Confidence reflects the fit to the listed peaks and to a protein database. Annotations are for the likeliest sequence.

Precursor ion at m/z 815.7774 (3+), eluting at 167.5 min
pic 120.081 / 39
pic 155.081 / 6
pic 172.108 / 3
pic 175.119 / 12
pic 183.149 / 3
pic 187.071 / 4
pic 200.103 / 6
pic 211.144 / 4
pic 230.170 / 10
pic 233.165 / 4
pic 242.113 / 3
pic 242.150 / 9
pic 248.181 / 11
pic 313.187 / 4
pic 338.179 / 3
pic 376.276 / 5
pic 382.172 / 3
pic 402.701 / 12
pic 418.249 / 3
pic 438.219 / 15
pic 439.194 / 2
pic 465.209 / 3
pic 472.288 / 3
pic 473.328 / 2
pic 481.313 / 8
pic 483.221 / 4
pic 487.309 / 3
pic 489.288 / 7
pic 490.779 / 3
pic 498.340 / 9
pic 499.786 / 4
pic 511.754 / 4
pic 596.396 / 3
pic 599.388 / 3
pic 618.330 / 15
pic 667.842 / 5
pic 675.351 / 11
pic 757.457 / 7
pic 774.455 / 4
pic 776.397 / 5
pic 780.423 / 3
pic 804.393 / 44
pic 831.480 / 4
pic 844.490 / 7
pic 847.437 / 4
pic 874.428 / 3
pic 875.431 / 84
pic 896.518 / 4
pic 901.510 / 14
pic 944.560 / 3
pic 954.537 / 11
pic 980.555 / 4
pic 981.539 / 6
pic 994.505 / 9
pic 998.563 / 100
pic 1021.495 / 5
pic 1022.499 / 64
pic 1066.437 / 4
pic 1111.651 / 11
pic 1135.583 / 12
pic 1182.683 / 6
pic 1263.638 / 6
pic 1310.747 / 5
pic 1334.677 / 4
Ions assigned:
y1: 175.119
y4: 498.340
y5: 599.388
y7: 757.457
y8: 844.490
y9: 901.510
y10: 998.563
y10²⁺: 499.786
y11: 1111.651
y12: 1182.683
y13: 1310.747
b2: 418.249
b3: 489.288
b4: 618.330
b5: 675.351
b6: 804.393
b7: 875.431
b8: 1022.499
b9: 1135.583
b10: 1263.638
b11: 1334.677
y4-NH3: 481.313
y10-H2O: 980.555
y10-NH3: 981.539
y10-H2O²⁺: 490.779
a6: 776.397
a7: 847.437
a8: 994.505
PG internal: 155.081
QA-CO internal: 172.108
LP-CO internal: 183.149
EG internal: 187.071
QA internal: 200.103
LP internal: 211.144
PGS internal: 242.113
IQ internal: 242.150
IQA internal: 313.187
F immonium: 120.081
cleaved tag: 230.170
Plausible peptides:
* [+229.1629]-STAEGEAFIQALPGSGTTPLLR - 0.99
Modified residues: a TMT 6/10/11-plex tag on the N-terminus
Elemental formula: C105[13C]4H178N27[15N]O35
Monoisotopic mass: 2444.3114 Da
Matched intensity: 82%
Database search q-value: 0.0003
Protein match: Periplakin (PPL, O60437)
Residues: 566-587
Species: Homo sapiens
Residues the ladder does not order: S1-T2, G16-T17, P19-L21

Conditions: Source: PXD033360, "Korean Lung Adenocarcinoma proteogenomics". This sample is of Homo sapiens origin. Recorded for this sample: material: lung tissue; clinical group: never-smoker lung adenocarcinoma without EGFR or ALK alteration; extract: tryptic peptides, high-pH reversed-phase fraction, global proteome; fraction: 18. The proteins had been digested by trypsin. Setup: Q Exactive, HCD.